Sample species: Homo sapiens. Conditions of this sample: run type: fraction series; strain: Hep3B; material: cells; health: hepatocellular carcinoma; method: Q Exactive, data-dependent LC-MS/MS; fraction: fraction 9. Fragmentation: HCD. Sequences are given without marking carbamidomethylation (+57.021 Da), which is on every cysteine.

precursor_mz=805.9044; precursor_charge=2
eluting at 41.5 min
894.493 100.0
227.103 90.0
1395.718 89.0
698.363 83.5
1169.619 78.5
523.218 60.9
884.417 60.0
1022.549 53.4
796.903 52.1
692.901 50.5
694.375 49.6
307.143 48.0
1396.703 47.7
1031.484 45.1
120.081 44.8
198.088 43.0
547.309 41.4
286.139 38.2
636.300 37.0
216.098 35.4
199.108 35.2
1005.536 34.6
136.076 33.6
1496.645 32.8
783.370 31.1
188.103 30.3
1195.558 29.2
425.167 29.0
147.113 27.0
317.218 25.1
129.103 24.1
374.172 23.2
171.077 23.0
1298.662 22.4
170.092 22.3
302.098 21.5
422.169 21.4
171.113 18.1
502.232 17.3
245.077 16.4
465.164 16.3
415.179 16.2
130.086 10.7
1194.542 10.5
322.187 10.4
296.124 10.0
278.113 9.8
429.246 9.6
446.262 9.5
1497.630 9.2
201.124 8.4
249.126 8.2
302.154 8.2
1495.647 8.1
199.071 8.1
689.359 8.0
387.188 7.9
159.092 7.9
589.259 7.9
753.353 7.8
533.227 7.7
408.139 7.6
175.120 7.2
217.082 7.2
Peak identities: 147.113 y1, 317.218 y3, 446.262 y4, 547.309 y5, 694.375 y6, 894.493 y8, 1022.549 y9, 1169.619 y10, 1298.662 y11, 1395.718 y12, 698.363 y12++, 216.098 b2, 589.259 b5, 129.103 y1-H2O, 130.086 y1-NH3, 689.359 y12-H2O++, 198.088 b2-H2O, 199.071 b2-NH3, 296.124 b3-NH3, 425.167 b4-NH3, 188.103 a2, 796.903 parent-H2O++, 171.113 internal GL, 199.108 internal PE-CO, 201.124 internal SL, 227.103 internal PE, 249.126 internal FT, 374.172 internal PEF, 502.232 internal PEFQ, 120.081 immonium F
Call: QSPEFQSLFTEGLK
Assignment confidence: 99%
Also possible: n/a
PTMs: none
Monoisotopic mass: 1609.7988 Da
Precursor error: -2.8 ppm
Cleavages seen: 10 of 13
Protein: CCA tRNA nucleotidyltransferase 1, mitochondrial (TRNT1, Q96Q11)
Residues: 33-46
Observed mass: 1609.794 Da
Stretches of unproven order: Q1-S2, S7-L8, G12-L13